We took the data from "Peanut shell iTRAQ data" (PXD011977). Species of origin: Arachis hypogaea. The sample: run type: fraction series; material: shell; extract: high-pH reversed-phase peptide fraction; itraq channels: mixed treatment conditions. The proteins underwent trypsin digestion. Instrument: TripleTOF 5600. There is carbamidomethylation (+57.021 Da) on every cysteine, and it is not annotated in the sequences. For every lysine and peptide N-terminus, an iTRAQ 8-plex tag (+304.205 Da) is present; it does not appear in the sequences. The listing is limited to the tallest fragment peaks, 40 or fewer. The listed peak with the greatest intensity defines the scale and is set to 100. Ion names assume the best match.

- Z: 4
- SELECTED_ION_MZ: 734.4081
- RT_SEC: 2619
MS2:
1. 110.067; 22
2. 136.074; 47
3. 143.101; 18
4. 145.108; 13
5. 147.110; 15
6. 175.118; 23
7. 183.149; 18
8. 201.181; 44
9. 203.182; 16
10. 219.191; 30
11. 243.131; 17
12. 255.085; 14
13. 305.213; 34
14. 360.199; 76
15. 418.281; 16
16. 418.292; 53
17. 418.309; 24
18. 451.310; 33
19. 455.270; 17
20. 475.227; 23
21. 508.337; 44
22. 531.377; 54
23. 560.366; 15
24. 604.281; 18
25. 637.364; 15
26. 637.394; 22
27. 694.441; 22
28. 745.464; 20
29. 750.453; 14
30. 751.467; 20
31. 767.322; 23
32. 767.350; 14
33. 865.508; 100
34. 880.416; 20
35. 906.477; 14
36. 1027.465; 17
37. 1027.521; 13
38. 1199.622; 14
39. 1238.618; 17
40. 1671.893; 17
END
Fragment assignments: 451.31 is y1; 508.34 is y2; 637.39 is y3; 750.45 is y4; 560.37 is b3; 745.46 is b5; 1199.62 is b9; 1671.89 is b15; 906.48 is b17-H2O++; 1027.52 is b19-H2O++; 305.21 is whole tag
Top hit: VGVANVMSHISTGGGASLELLEGK
Chance of being right: 0.90
Other candidates: nothing close
Theoretical neutral mass: 2933.6106 Da; Bond coverage: 8 of 23; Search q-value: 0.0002